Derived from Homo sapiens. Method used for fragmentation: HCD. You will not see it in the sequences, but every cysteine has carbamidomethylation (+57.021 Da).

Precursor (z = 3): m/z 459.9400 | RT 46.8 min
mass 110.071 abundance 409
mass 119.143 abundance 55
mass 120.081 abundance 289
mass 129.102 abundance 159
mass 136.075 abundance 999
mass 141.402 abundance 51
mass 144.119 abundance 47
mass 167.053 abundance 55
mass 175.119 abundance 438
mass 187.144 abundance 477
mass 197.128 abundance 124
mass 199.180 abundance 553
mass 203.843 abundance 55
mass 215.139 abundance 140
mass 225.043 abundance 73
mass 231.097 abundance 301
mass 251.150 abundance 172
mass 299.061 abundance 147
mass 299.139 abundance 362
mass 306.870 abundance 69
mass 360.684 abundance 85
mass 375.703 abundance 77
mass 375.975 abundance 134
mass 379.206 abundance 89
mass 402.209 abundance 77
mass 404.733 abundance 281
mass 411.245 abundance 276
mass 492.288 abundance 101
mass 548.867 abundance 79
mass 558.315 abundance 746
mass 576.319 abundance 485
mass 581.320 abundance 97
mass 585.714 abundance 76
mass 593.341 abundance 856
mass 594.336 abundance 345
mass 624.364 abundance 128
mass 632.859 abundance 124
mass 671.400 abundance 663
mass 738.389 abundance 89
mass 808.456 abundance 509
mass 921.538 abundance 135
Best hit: ILTEIHLFVHR
Certainty: 0.99
Modified residues: none | Molecular formula: C65H104N18O15 | Precursor mass error: +3.9 ppm | Share of listed intensity explained: 67% | Measured neutral mass: 1376.798 Da | Order not shown by the fragments: T3-E4, V9-H10
Fragment matches: imm H = 110.071 | imm F = 120.081 | y(1) = 175.119 | internal LT-CO = 187.144 | internal LT-H2O = 197.128 | a(2) = 199.180 | internal LT = 215.139 | internal TE = 231.097 | internal IH = 251.150 | y(6)²⁺ = 404.733 | y(3) = 411.245 | y(4) = 558.315 | y(9)²⁺ = 576.319 | b(10)-H2O²⁺ = 593.341 | y(10)²⁺ = 632.859 | y(5) = 671.400 | y(6) = 808.456 | y(7) = 921.538